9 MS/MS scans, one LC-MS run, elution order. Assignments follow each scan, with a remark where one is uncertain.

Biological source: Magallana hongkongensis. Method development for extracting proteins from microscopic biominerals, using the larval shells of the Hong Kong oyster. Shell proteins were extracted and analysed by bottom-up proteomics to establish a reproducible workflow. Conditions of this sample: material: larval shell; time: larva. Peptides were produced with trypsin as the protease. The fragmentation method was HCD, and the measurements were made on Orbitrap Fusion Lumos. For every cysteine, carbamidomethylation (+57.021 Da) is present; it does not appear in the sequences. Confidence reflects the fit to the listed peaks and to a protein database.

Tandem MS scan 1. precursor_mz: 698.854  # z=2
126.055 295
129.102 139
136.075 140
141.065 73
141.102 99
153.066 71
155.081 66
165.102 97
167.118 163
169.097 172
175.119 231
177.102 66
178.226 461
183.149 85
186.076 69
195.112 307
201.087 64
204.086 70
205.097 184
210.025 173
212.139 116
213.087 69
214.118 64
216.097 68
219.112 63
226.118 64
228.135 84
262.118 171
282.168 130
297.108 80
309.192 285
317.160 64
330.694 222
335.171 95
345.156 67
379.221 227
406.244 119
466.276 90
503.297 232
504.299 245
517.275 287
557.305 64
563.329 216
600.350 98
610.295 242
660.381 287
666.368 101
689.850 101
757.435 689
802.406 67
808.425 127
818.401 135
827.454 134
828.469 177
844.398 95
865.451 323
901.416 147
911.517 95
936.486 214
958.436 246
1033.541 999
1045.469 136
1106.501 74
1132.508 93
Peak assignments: 175.119 (y1 +R) | 808.425 (y7) | 865.451 (y8 +G) | 936.486 (y9 +A) | 1033.541 (y10 +P) | 517.275 (y10^2) | 205.097 (b2 +FG) | 262.118 (b3 +G) | 345.156 (b4-H2O) | 177.102 (a2) | 216.097 (internal GGT) | 226.118 (internal PAG)
Rank 1: FGGTPAGSGFQTLR with an M+1 precursor (0.99)
Observed mass: 1395.693 Da (M+1 peak)

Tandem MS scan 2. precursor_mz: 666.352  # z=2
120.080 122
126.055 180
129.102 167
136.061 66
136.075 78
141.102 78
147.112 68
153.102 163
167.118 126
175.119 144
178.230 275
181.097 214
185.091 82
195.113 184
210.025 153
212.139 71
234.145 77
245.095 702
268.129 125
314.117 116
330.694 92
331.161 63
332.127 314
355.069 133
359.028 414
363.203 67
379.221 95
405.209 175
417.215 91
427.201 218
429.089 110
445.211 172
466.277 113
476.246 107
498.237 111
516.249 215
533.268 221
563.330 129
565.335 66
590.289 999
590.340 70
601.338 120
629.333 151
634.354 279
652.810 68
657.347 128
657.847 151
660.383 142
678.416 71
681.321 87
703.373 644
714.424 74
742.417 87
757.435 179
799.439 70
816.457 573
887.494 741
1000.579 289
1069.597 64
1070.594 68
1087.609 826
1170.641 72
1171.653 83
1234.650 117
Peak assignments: 147.112 (y1 +K) | 234.145 (y2 +S) | 405.209 (y4 +GN) | 476.246 (y5 +A) | 533.268 (y6 +G) | 590.289 (y7 +G) | 703.373 (y8 +L) | 816.457 (y9 +L) | 887.494 (y10 +A) | 1000.579 (y11 +L) | 1087.609 (y12 +S) | 1234.650 (y13 +M(ox)) | 245.095 (b2 +PM(ox)) | 332.127 (b3 +S) | 445.211 (b4 +L) | 516.249 (b5 +A) | 629.333 (b6 +L) | 742.417 (b7 +L) | 799.439 (b8 +G) | 129.102 (y1-H2O) | 331.161 (y3-NH3) | 1069.597 (y12-H2O) | 1170.641 (y13-CH4SO) | 181.097 (b2-CH4SO) | 268.129 (b3-CH4SO) | 314.117 (b3-H2O) | 427.201 (b4-H2O) | 498.237 (b5-H2O) | 565.335 (b6-CH4SO) | 678.416 (b7-CH4SO) | 417.215 (a4) | 601.338 (a6) | 714.424 (a7) | 634.354 (prec-CH4SO^2) | 657.347 (prec-H2O^2) | 657.847 (prec-H2O^2 iso1) | 1070.594 (y12-H2O iso1) | 1171.653 (y13-CH4SO iso1)
Rank 1: PM(ox)SLALLGGAGNSK (0.99)
Observed mass: 1330.689 Da

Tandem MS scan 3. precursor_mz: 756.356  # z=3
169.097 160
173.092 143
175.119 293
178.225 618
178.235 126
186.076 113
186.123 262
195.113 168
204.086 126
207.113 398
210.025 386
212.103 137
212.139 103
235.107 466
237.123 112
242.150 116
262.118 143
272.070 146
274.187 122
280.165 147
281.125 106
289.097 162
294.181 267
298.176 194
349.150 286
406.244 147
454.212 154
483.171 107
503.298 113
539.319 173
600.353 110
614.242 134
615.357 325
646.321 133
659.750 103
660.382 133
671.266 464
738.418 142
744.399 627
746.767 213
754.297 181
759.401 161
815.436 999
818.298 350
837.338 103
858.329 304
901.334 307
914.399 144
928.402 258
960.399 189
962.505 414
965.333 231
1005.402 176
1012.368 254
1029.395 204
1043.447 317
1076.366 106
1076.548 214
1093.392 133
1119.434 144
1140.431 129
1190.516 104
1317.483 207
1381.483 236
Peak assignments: 175.119 (y1 +R) | 274.187 (y2 +V) | 615.357 (y5 +NQV) | 744.399 (y6 +E) | 815.436 (y7 +A) | 962.505 (y8 +F) | 1076.548 (y9 +N) | 186.123 (b2 +GK) | 914.399 (b9) | 1043.447 (b10 +E) | 1190.516 (b11 +F) | 169.097 (b2-NH3) | 262.118 (b5-NH3^2)
Rank 1: GKPPCTDSAEFNFAENQVVR with an M+1 precursor (0.99)
Observed mass: 2266.046 Da (M+1 peak)

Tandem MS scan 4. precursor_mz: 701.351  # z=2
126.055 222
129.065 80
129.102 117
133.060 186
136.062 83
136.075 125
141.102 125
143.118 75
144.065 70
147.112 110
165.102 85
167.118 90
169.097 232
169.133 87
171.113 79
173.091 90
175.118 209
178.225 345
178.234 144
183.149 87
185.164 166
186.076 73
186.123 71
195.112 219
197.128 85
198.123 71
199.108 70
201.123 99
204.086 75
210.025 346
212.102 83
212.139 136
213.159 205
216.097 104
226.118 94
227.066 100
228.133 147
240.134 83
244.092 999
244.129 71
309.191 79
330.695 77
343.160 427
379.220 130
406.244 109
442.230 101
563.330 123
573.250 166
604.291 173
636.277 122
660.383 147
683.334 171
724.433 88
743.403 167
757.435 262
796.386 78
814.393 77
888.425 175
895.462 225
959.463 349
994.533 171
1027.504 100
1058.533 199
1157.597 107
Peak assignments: 147.112 (y1 +K) | 888.425 (y7) | 959.463 (y8 +A) | 1058.533 (y9 +V) | 1157.597 (y10 +V) | 244.092 (b2 +DQ) | 343.160 (b3 +V) | 442.230 (b4 +V) | 129.102 (y1-H2O) | 895.462 (y8-CH4SO) | 994.533 (y9-CH4SO) | 227.066 (b2-NH3) | 216.097 (a2) | 228.133 (internal VAG) | 136.075 (imm(Y))
Rank 1: DQVVAGM(ox)NYFIK with an M+1 precursor (0.70)
Observed mass: 1400.687 Da (M+1 peak)

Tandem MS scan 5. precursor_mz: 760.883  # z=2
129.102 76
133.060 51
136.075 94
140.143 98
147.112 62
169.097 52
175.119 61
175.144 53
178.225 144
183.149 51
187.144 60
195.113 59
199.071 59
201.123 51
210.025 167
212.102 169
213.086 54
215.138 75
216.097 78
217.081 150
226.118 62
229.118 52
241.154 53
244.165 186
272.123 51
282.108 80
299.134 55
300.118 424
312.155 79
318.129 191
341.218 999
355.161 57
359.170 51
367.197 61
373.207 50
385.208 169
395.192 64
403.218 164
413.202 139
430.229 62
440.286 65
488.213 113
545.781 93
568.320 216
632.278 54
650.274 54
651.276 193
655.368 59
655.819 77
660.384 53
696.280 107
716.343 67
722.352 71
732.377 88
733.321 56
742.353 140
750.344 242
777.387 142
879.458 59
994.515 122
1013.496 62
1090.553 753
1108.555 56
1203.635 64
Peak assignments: 147.112 (y1 +K) | 244.165 (y2 +P) | 341.218 (y3 +P) | 440.286 (y4 +V) | 879.458 (y7 +FEY) | 1090.553 (y9 +PN) | 545.781 (y9^2) | 1203.635 (y10 +I) | 217.081 (b2 +TN(deam)) | 318.129 (b3 +T) | 129.102 (y1-H2O) | 199.071 (b2-H2O) | 300.118 (b3-H2O) | 413.202 (b4-H2O) | 187.144 (internal TI-CO) | 195.113 (internal PP) | 212.102 (internal PN) | 215.138 (internal TI) | 359.170 (internal PNF) | 488.213 (internal PNFE) | 651.276 (internal PNFEY) | 750.344 (internal PNFEYV) | 136.075 (imm(Y))
Rank 1: TN(deam)TIPNFEYVPPK (0.98)
Observed mass: 1519.751 Da

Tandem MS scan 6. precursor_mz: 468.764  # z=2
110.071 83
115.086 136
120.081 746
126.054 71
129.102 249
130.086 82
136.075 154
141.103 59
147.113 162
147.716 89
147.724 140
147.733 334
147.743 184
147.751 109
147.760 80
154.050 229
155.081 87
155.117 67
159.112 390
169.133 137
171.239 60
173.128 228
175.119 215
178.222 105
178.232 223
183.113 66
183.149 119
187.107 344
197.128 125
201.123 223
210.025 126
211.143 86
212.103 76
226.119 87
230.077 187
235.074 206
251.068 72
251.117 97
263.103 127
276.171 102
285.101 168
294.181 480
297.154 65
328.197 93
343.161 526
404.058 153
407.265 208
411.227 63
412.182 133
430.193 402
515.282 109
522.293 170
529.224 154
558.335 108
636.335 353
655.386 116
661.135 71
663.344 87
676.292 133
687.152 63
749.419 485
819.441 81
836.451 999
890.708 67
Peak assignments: 147.113 (y1 +K) | 294.181 (y2 +F) | 407.265 (y3 +I) | 522.293 (y4 +D) | 636.335 (y5 +N) | 749.419 (y6 +L) | 836.451 (y7 +S) | 187.107 (b2 +VS) | 129.102 (y1-H2O) | 130.086 (y1-NH3) | 276.171 (y2-H2O) | 159.112 (a2) | 343.161 (internal LND) | 430.193 (internal SLND) | 120.081 (imm(F))
Rank 1: VSLNDIFK with an M+1 precursor (0.99)
Observed mass: 935.513 Da (M+1 peak)

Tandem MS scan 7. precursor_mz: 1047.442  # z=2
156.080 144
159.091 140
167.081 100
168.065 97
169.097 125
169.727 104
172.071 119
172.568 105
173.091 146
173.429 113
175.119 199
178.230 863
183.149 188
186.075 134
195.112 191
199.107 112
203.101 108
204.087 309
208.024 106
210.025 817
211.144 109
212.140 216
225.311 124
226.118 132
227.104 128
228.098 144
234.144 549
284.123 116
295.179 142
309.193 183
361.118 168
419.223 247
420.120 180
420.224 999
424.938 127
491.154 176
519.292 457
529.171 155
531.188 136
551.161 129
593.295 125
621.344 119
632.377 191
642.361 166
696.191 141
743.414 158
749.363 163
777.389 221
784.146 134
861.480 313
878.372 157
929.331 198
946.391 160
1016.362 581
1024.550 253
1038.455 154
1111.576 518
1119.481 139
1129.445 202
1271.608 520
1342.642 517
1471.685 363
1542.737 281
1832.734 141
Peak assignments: 234.144 (y2 +SK) | 420.224 (y3 +W) | 519.292 (y4 +V) | 632.377 (y5 +L) | 861.480 (y7 +TQ) | 1024.550 (y8 +Y) | 1111.576 (y9 +S) | 1271.608 (y10 +C) | 1342.642 (y11 +A) | 1471.685 (y12 +E) | 1542.737 (y13 +A) | 551.161 (b5) | 743.414 (y6-NH3) | 361.118 (internal CAE) | 420.120 (internal SGDC) | 159.091 (imm(W))
Rank 1: MSGDCAEACSYTQLVWSK with an M+1 precursor (0.99)
Observed mass: 2092.869 Da (M+1 peak)

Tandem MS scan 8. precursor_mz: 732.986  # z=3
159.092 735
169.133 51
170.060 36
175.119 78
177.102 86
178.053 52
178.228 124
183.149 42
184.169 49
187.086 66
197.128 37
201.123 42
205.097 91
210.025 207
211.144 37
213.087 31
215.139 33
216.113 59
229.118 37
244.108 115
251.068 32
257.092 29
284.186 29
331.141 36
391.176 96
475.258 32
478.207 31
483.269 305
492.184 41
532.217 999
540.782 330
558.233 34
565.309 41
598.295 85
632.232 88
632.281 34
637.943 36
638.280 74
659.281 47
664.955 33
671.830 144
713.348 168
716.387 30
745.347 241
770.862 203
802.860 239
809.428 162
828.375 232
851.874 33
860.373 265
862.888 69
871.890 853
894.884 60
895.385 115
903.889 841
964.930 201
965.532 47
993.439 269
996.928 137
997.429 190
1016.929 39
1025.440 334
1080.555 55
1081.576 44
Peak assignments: 175.119 (y1 +R) | 565.309 (y5) | 809.428 (y7 +PF) | 965.532 (y8 +R) | 483.269 (y8^2) | 1080.555 (y9 +D) | 540.782 (y9^2) | 598.295 (y10^2 +D) | 671.830 (y11^2 +F) | 745.347 (y12^2 +M(ox)) | 802.860 (y13^2 +D) | 860.373 (y14^2 +D) | 903.889 (y15^2 +S) | 996.928 (y16^2 +W) | 664.955 (y16^3) | 1025.440 (y17^2 +G) | 205.097 (b2 +FG) | 391.176 (b3 +W) | 478.207 (b4 +S) | 713.348 (y12-CH4SO^2) | 770.862 (y13-CH4SO^2) | 828.375 (y14-CH4SO^2) | 871.890 (y15-CH4SO^2) | 894.884 (y15-H2O^2) | 895.385 (y15-NH3^2) | 964.930 (y16-CH4SO^2) | 993.439 (y17-CH4SO^2) | 1016.929 (y17-NH3^2) | 187.086 (b2-H2O) | 177.102 (a2) | 216.113 (internal GW-CO) | 244.108 (internal GW) | 331.141 (internal GWS) | 159.092 (imm(W)) | 997.429 (y16^2 iso1)
Rank 1: FGWSDDM(ox)FDDRPFGFVSR (0.75)
Observed mass: 2195.936 Da

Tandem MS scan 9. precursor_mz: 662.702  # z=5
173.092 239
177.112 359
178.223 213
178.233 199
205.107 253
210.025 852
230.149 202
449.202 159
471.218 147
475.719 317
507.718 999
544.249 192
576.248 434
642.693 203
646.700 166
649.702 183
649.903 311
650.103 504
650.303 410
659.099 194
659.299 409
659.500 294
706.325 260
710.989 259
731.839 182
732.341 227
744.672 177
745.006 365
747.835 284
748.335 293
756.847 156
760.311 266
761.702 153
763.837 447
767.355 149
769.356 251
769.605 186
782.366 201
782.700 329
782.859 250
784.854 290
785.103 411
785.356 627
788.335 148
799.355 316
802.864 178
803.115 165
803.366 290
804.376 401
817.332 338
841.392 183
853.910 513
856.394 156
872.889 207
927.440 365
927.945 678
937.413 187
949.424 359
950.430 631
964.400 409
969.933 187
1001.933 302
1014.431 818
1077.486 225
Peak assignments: 659.299 (y5) | 788.335 (y6 +E) | 1014.431 (y8 +PE) | 507.718 (y8^2) | 576.248 (y9^2 +H) | 706.325 (y11^2 +FL) | 471.218 (y11^3) | 763.837 (y12^2 +D) | 799.355 (y13^2 +A) | 872.889 (y14^2 +F) | 937.413 (y15^2 +E) | 1001.933 (y16^2 +E) | 710.989 (y17^3 +K) | 744.672 (y18^3 +T) | 782.366 (y19^3 +L) | 173.092 (b2 +TA) | 760.311 (b7) | 817.332 (b8 +G) | 964.400 (b9 +F) | 1077.486 (b10 +L) | 782.859 (b14^2) | 856.394 (b15^2 +F) | 949.424 (b17^2 +AD) | 950.430 (y8-CH4SO) | 475.719 (y8-CH4SO^2) | 544.249 (y9-CH4SO^2) | 731.839 (y12-CH4SO^2) | 767.355 (y13-CH4SO^2) | 969.933 (y16-CH4SO^2) | 649.702 (prec-CH4SO^5) | 659.099 (prec-NH3^5) | 649.903 (prec-CH4SO^5 iso1) | 650.103 (prec-CH4SO^5 iso2) | 650.303 (prec-CH4SO^5 iso3) | 732.341 (y12-CH4SO^2 iso1) | 745.006 (y18^3 iso1) | 782.700 (y19^3 iso1)
Rank 1: TADKDNDGFLTKEEFADFLHPEEAEHM(ox)R with an M+1 precursor (0.98)
Observed mass: 3308.474 Da (M+1 peak)